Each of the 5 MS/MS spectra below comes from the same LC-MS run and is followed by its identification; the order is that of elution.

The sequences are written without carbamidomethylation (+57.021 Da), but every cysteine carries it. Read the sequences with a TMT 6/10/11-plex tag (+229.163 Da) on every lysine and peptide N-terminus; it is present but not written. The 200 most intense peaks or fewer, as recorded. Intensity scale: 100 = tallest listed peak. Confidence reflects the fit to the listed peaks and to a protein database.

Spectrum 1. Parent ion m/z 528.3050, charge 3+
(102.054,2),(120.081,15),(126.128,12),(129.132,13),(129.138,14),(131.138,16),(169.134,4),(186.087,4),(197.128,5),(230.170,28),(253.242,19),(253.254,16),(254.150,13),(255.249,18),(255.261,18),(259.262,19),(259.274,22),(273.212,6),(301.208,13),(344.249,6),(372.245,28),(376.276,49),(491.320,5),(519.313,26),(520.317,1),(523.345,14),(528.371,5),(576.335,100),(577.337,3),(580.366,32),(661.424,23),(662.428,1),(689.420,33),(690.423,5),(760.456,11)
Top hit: AAFGLANEGFK (confidence 99%)
Protein: Succinate dehydrogenase (Ubiquinone) flavoprotein subunit (MGAL_10B018239, A0A8B6D2H6)
Peak annotations: 102.054 Imm-E | 120.081 Imm-F | 126.128 reporter ion | 129.132 reporter ion | 129.138 reporter ion | 131.138 reporter ion | 186.087 int(AN) | 230.170 whole tag | 273.212 a1+ | 301.208 b1+ | 344.249 a2+ | 372.245 b2+ | 376.276 y1+ | 491.320 a3+ | 519.313 b3+ | 520.317 b3+ 13C | 523.345 y2+ | 576.335 b4+ | 577.337 b4+ 13C | 580.366 y3+ | 661.424 a5+ | 662.428 a5+ 13C | 689.420 b5+ | 690.423 b5+ 13C | 760.456 b6+

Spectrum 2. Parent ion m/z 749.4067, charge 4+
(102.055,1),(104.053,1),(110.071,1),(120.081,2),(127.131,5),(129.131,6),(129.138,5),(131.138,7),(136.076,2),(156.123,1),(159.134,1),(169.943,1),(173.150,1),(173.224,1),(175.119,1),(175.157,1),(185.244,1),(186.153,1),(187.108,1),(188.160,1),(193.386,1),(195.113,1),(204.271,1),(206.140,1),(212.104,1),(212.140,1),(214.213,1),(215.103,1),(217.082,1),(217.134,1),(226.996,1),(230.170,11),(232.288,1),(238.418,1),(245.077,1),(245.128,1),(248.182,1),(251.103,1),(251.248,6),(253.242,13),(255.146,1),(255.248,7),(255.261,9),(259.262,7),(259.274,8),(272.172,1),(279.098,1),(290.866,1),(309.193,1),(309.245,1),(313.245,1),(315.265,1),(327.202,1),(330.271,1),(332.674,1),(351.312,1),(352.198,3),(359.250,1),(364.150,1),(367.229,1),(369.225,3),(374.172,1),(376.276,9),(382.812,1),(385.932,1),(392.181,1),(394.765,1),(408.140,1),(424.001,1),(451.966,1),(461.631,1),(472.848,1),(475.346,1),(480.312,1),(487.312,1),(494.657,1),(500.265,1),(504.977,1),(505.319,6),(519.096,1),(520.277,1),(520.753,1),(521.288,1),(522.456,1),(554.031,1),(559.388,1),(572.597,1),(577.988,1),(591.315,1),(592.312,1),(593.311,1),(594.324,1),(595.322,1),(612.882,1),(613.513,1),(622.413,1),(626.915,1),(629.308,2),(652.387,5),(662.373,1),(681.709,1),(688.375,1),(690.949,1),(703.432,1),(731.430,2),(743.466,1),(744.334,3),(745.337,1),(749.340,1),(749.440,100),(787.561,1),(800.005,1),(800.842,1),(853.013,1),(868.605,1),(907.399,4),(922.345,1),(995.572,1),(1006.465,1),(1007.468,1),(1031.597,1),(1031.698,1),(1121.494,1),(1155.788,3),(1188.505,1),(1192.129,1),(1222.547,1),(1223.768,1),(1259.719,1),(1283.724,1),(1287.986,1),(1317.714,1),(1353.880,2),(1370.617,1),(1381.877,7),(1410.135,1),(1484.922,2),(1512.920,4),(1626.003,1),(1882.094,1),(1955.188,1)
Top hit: KKPNPEMLFTDVYDEMPPR (confidence 99%)
Protein: 2-oxoisovalerate dehydrogenase subunit alpha (MGAL_10B037925, A0A8B6FVV4)
Peak annotations: 102.055 Imm-E | 104.053 Imm-M | 120.081 Imm-F | 127.131 reporter ion | 129.131 reporter ion | 129.138 reporter ion | 131.138 reporter ion | 136.076 Imm-Y | 175.119 y1+ | 230.170 whole tag | 255.146 y2-NH3+ | 272.172 y2+ | 352.198 y3-NH3+ | 364.150 int(FTD) | 369.225 y3+ | 374.172 int(EML) | 385.932 b4+++ | 408.140 int(YDE) | 472.848 b2++ | 500.265 y4+ | 504.977 b7+++ | 626.915 b5++ | 629.308 y5+ | 744.334 y6+ | 745.337 y6+ 13C | 907.399 y7+ | 1006.465 y8+ | 1007.468 y8+ 13C | 1121.494 y9+ | 1155.788 b4+ | 1222.547 y10+ | 1353.880 a6+ | 1381.877 b6+ | 1484.922 a7+ | 1512.920 b7+ | 1626.003 b8+

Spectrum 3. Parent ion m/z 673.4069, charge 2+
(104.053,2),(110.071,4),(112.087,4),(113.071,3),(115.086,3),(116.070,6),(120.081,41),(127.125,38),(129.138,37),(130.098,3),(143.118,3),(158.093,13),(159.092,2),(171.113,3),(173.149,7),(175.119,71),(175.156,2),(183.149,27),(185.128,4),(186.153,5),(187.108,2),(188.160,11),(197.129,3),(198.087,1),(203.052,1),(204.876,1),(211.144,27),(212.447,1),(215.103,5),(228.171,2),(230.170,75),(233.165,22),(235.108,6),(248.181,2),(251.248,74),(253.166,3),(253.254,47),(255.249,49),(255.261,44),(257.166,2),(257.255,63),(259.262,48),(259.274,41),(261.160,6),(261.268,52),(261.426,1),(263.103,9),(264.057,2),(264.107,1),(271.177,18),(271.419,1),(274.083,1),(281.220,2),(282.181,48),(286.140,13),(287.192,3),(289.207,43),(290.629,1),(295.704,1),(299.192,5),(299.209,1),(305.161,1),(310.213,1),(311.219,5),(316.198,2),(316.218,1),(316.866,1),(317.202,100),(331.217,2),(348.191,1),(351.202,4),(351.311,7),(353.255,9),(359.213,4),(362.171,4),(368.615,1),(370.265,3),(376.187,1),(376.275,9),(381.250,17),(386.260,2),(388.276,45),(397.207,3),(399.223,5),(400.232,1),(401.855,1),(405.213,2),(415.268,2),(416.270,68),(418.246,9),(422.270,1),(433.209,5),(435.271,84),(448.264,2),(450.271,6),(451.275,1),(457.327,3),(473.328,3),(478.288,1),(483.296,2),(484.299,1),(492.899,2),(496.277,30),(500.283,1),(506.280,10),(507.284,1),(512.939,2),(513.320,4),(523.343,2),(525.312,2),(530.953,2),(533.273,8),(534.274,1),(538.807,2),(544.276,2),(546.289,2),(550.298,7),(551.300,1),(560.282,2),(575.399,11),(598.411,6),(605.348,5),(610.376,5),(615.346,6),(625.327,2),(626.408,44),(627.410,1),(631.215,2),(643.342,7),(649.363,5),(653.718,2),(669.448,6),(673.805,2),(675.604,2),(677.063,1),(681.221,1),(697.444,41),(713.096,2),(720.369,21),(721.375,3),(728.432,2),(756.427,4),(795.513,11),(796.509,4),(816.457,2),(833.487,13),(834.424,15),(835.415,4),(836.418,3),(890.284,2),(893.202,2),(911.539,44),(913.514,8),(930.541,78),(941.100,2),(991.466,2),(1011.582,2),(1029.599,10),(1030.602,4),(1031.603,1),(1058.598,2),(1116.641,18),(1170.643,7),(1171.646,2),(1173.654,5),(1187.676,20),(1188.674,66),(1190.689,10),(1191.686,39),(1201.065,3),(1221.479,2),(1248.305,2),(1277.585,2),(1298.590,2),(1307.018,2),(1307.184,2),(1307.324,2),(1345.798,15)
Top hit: SVPLAVDFIR (confidence 99%)
Protein: Hypoxanthine phosphoribosyltransferase (MGAL_10B042839, A0A8B6GN96)
Peak annotations: 112.087 Imm-R-NH3 | 120.081 Imm-F | 127.125 reporter ion | 129.138 reporter ion | 158.093 y1-NH3+ | 175.119 y1+ | 230.170 whole tag | 271.177 y2-NH3+ | 282.181 int(PLA) | 286.140 int(AVD) | 289.207 a1+ | 310.213 int(VPL) | 317.202 b1+ | 362.171 int(VDF) | 376.187 int(DFI) | 381.250 int(VPLA) | 388.276 a2+ | 399.223 int(LAVD) | 416.270 b2+ | 418.246 y3-NH3+ | 433.209 int(AVDF) | 435.271 y3+ | 496.277 int(PLAVD) | 513.320 b3+ | 533.273 y4-NH3+ | 534.274 y4-NH3+ 13C | 550.298 y4+ | 551.300 y4+ 13C | 598.411 a4+ | 626.408 b4+ | 627.410 b4+ 13C | 643.342 int(PLAVDF) | 649.363 y5+ | 669.448 a5+ | 697.444 b5+ | 816.457 y7-NH3+ | 833.487 y7+ | 911.539 b7+ | 913.514 y8-NH3+ | 930.541 y8+ | 1029.599 y9+ | 1030.602 y9+ 13C | 1031.603 y9+ 13C2 | 1058.598 b8+ | 1345.798 precursor+

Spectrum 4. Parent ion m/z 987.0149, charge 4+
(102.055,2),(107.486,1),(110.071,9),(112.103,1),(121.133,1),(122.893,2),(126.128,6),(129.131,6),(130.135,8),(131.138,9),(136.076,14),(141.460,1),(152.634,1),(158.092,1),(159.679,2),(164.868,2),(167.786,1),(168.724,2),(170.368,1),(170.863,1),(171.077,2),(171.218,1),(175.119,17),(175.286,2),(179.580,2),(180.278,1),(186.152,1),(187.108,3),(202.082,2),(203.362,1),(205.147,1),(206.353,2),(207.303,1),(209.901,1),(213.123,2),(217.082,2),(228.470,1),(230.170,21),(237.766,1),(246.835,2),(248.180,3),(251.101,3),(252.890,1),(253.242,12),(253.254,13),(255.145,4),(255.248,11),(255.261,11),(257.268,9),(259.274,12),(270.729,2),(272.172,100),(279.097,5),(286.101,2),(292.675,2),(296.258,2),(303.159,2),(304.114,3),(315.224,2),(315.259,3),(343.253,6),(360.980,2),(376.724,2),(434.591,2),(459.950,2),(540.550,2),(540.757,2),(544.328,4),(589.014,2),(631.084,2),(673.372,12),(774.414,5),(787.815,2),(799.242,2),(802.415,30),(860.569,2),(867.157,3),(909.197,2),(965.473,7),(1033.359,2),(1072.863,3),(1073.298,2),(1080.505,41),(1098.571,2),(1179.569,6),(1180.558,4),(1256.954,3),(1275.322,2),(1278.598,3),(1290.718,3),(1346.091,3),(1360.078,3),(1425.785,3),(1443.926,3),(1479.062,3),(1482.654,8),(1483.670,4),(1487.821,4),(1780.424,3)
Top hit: LSNEEYDVSTDISM[Oxidation]SGQKPVHLEALLNLDPR (confidence 90%)
Peak annotations: 102.055 Imm-E | 110.071 Imm-H | 126.128 reporter ion | 129.131 reporter ion | 130.135 reporter ion | 131.138 reporter ion | 136.076 Imm-Y | 158.092 y1-NH3+ | 175.119 y1+ | 187.108 int(VS) | 202.082 int(SN) | 217.082 int(TD) | 230.170 whole tag | 251.101 int(YD-CO) | 255.145 y2-NH3+ | 272.172 y2+ | 279.097 int(YD) | 286.101 int(STD-H2O) | 304.114 int(STD) | 315.259 a1+ | 343.253 b1+ | 544.328 b3+ | 673.372 b4+ | 774.414 a5+ | 802.415 b5+ | 965.473 b6+ | 1080.505 b7+ | 1179.569 b8+ | 1290.718 y11+

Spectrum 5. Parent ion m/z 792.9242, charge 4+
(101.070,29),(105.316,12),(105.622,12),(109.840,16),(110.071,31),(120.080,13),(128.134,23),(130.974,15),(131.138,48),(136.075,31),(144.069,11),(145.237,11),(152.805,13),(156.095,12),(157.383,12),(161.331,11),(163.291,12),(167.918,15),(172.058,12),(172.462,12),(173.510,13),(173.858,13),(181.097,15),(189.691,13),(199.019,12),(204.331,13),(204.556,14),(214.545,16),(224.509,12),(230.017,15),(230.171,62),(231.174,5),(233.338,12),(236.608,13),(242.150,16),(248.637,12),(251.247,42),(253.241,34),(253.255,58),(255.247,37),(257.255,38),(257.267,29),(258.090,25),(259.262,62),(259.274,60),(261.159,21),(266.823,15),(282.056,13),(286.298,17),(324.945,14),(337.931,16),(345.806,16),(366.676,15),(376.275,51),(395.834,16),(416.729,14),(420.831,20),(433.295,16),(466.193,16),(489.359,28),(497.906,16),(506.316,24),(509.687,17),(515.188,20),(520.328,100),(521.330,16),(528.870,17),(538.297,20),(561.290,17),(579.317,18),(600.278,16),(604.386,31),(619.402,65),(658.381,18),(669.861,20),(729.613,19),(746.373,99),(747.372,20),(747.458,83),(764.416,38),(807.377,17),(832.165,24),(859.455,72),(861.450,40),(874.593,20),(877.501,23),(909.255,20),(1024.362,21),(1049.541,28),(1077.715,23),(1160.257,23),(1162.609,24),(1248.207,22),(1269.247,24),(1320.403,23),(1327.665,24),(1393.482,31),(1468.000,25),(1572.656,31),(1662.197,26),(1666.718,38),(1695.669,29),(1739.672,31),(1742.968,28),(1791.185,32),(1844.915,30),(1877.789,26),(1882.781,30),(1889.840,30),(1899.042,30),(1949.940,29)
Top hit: YLLQYQEPIPCEQLVSTLCDIK (confidence 90%)
Peak annotations: 101.070 Imm-Q | 128.134 reporter ion | 131.138 reporter ion | 136.075 Imm-Y | 230.171 whole tag | 231.174 whole tag 13C | 376.275 y1+ | 489.359 y2+ | 506.316 b2+ | 604.386 y3+ | 619.402 b3+ | 747.458 b4+ | 764.416 y4+ | 877.501 y5+

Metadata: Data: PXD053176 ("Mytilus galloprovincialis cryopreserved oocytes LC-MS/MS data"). Species sampled: Mytilus galloprovincialis. The sample: material: oocytes; multiplexed conditions: seawater control, DMSO 1.5 M, ethylene glycol 1.5 M, each cryoprotectant with flash freezing or monitored slow freezing; fraction: 6. Digest: trypsin. For these measurements the instrument was LTQ Orbitrap Elite.